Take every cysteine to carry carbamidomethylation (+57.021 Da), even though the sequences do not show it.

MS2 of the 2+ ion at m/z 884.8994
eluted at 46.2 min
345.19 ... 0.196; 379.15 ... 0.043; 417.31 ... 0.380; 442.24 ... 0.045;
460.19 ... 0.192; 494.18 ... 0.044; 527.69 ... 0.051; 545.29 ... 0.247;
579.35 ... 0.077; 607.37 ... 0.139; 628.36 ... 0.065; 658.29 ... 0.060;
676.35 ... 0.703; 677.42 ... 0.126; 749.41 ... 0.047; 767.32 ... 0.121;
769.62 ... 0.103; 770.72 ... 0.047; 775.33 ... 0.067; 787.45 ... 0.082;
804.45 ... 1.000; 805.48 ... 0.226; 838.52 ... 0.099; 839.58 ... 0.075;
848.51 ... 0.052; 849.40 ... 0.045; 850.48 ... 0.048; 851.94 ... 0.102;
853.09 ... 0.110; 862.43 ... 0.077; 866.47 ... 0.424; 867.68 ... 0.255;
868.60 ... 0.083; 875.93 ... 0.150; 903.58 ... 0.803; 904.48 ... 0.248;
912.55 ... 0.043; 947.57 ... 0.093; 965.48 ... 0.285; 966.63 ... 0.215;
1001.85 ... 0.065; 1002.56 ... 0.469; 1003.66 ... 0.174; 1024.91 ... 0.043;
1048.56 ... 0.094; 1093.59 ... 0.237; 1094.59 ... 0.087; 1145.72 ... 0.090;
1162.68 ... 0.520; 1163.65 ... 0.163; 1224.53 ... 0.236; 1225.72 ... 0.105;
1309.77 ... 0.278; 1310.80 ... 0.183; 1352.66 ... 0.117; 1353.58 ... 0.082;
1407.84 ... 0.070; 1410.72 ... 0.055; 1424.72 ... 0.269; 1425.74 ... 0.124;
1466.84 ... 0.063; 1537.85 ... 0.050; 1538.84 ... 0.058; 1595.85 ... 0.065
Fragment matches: b3 at 345.19, y5 at 417.31, b4-18 at 442.24, b4 at 460.19, y6 at 545.29, a5 at 579.35, b5 at 607.37, y7-18 at 658.29, y7 at 676.35, y7 isotope at 677.42, b6-18 at 749.41, b6 at 767.32, y14^2 at 769.62, y8-17 at 787.45, y8 at 804.45, y8 isotope at 805.48, a7 at 838.52, b7-18 at 848.51, b7 at 866.47, parent-18^2 at 875.93, y9 at 903.58, y9 isotope at 904.48, b8-18 at 947.57, b8 at 965.48, b8 isotope at 966.63, y10 at 1002.56, y10 isotope at 1003.66, b9 at 1093.59, b9 isotope at 1094.59, y11 at 1162.68, y11 isotope at 1163.65, b10 at 1224.53, b10 isotope at 1225.72, y12 at 1309.77, y12 isotope at 1310.80, b11 at 1352.66, b11 isotope at 1353.58, y13 at 1424.72, y13 isotope at 1425.74, b13 at 1466.84, y14 at 1537.85, y14 isotope at 1538.84
Possible sequences:
1. CALDFCVVQMQGGGAR, probability 99%
Chemical formula: C72H117N23O23S3
Calculated mass: 1767.7855 Da
Share of listed intensity explained: 85%
Taxon: Trypanosoma brucei
Precursor neutral mass: 1767.784 Da

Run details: Organism of origin: Trypanosoma brucei brucei TREU927. Conditions of this sample: strain: TREU927; material: affinity-purified mitoribosomal small subunit assembly intermediate. Proteolytic enzyme: trypsin. Source instrument: LTQ Orbitrap Elite. Fragment tolerance: 0.5 m/z.